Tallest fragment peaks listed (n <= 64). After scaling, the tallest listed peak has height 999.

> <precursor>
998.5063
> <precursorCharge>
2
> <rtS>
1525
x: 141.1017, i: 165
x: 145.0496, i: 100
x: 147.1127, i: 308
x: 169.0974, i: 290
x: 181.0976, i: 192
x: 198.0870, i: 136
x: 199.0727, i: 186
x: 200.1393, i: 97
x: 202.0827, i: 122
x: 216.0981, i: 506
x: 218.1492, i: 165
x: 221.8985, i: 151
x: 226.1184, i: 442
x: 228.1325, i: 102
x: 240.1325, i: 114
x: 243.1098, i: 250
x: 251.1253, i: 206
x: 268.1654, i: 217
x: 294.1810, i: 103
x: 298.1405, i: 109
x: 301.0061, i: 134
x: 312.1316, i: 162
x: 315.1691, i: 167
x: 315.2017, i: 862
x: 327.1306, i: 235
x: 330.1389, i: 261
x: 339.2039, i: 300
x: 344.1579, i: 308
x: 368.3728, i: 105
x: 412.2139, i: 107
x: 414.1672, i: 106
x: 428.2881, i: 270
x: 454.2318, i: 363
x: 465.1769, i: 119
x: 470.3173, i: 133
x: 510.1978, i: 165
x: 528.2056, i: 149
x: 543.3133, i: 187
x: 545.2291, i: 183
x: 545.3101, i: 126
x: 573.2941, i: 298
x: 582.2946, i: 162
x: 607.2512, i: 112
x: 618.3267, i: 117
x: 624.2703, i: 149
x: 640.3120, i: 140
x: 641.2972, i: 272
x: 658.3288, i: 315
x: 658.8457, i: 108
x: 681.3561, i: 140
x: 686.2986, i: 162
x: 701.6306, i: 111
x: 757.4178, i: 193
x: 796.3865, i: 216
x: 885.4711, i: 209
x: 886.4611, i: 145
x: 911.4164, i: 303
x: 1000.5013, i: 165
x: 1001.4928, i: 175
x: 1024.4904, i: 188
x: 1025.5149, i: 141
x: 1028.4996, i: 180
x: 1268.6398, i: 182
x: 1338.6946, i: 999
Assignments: 147.1127 = y1; 218.1492 = y2; 315.2017 = y3; 428.2881 = y4; 543.3133 = y5; 658.3288 = y6; 757.4178 = y7; 885.4711 = y8; 1000.5013 = y9; 1338.6946 = y12; 216.0981 = b2; 344.1579 = b3; 545.2291 = b5; 200.1393 = y2-H2O; 198.0870 = b2-H2O; 199.0727 = b2-NH3; 327.1306 = b3-NH3; 414.1672 = b4-NH3; 528.2056 = b5-NH3; 640.3120 = b6-H2O; 641.2972 = b6-NH3; 141.1017 = int. PA-CO; 169.0974 = int. PA; 202.0827 = int. SN; 226.1184 = int. PQ; 228.1325 = int. NL; 243.1098 = int. NQ; 312.1316 = int. NQS-H2O; 315.1691 = int. SNL; 330.1389 = int. NQS; 339.2039 = int. LPQ; 454.2318 = int. PQID; 681.3561 = int. PQIDQV
Candidates, best first:
1. TNQSNLPQIDQVDDLPAK | 99%
Molecular formula: C84H138N24O32
Error: +3.6 ppm
Matched intensity: 64%
Backbone bonds with an ion: 13 of 17
Taxon: Nitrospira moscoviensis
Precursor neutral mass: 1994.998 Da
Residues whose order the peaks leave open: T1-N2, S4-N5, P7-I9

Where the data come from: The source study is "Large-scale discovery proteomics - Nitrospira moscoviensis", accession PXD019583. Biological source: Nitrospira moscoviensis. Recorded for this sample: strain: M-1; genome: NZ_CP011801.1; material: cells; medium: NOB mineral salts medium with nitrite; setting: membrane bioreactor, steady state; extract: membrane protein fraction (DDM solubilised). The sample was digested using trypsin. The instrument used was Q Exactive.